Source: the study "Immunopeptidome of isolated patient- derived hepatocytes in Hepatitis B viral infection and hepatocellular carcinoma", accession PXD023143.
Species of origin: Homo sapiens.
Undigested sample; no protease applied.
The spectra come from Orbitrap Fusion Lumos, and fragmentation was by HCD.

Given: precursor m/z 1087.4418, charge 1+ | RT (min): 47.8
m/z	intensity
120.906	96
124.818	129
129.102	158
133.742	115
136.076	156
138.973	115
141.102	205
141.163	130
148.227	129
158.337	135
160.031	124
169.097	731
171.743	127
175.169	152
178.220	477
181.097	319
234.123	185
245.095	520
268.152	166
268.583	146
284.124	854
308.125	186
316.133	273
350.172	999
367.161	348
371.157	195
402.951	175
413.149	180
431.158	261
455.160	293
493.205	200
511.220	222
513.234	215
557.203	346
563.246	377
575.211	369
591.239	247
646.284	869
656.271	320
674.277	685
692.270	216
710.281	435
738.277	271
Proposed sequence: M[+15.9949]PADSGYPAY (0.99)
PTMs: oxidation on M1 | Formula: C48H66N10O17S | Monoisotopic mass: 1086.4328 Da | Precursor error: +1.6 ppm | Intensity explained: 52% | Bonds covered: 5 of 9 | Neutral mass: 1086.435 Da | Stretches of unproven order: M1-P2, S5-G6, P8-Y10
Fragment matches: 136.076 [immonium Y], 181.097 [b2-CH4SO], 245.095 [b2], 284.124 [internal-PAD], 308.125 [internal-SGY], 316.133 [b3], 350.172 [y3], 367.161 [b4-CH4SO], 371.157 [internal-PADS], 431.158 [b4], 513.234 [y4], 557.203 [b6-H2O], 575.211 [b6], 591.239 [internal-PADSGY], 674.277 [b7-CH4SO], 710.281 [a7], 738.277 [b7]